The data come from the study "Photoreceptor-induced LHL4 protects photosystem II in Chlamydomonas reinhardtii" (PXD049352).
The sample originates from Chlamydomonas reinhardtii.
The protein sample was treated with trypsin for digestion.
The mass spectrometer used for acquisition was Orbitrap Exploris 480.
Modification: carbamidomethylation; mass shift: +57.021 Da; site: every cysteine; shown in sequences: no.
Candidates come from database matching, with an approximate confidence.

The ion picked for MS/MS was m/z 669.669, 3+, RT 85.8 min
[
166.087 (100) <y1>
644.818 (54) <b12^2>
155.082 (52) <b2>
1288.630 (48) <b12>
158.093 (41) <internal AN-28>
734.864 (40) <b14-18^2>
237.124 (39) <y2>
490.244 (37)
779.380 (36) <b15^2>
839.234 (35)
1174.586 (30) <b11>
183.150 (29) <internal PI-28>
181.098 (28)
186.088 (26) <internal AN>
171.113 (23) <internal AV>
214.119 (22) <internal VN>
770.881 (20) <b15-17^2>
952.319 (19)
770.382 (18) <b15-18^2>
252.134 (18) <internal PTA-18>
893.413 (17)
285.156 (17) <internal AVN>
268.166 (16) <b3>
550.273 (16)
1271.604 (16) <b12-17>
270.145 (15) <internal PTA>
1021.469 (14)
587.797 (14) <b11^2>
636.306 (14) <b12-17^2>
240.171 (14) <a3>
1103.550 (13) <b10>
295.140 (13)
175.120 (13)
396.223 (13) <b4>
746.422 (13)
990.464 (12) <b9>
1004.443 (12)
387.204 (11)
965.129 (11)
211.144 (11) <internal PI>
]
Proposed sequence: GPIQNLDDHLANPTAVNAF
Conf.: secure, 99%
Calculated monoisotopic mass: 2005.9858 Da; Bonds covered: 10 of 18; Precursor neutral mass: 2005.985 Da; Peptide ends: one end was not made by the enzyme